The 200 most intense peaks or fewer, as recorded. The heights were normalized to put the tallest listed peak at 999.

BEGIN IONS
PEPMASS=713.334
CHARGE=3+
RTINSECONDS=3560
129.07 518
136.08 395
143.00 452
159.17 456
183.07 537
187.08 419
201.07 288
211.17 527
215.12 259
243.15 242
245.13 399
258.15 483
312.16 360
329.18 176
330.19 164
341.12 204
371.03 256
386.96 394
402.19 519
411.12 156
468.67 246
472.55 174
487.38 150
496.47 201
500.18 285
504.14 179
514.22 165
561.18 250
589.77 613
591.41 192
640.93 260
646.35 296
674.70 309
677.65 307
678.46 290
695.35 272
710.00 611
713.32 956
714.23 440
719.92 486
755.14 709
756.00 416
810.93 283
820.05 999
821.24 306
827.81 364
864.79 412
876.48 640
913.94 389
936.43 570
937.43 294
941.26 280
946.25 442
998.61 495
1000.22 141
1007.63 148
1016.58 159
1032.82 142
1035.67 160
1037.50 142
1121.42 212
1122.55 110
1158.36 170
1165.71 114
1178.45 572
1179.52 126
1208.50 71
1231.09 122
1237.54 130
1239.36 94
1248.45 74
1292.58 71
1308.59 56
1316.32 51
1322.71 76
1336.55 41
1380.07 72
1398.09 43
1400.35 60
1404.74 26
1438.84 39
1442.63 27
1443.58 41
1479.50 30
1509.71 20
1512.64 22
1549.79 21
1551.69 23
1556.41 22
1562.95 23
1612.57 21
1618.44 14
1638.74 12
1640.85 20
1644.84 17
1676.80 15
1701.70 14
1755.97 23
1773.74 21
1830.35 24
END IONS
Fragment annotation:
402.19  y5+
695.35  y7+
936.43  y10+
468.67  y10++
1007.63  y11+
1121.42  y13+
561.18  y13++
1178.45  y14+
589.77  y14++
646.35  y15++
1438.84  y16+
719.92  y16++
1509.71  y17+
755.14  y17++
1638.74  y18+
820.05  y18++
876.48  y19++
941.26  y20++
998.61  y21++
143.00  b2+
258.15  b3+
386.96  b4+
500.18  b5+
1443.58  b16+
946.25  b20++
810.93  y18-H2O++
504.14  y11++ or y17+++
937.43  y10+ isotope
1122.55  y13+ isotope
1179.52  y14+ isotope
Candidate: AADELEAFLGGGAPGSRHPGGGD
P(correct): 0.99
Intensity explained: 43% | Protein's organism: Mus musculus | Measured neutral mass: 2136.980 Da | Order not fixed by the main ion series: P14-S16, R17-H18, P19-G20, G21-D23

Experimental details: The sample was prepared from Mus musculus. The sample: strain: Swiss; material: brain synaptic membrane fraction; time: postnatal day 15; extract: co-immunoprecipitation, on-bead tryptic digest. Proteins were cut into peptides with trypsin. Fragmentation by HCD; spectra measured on Orbitrap Fusion. Fragment tolerance: 0.5 m/z.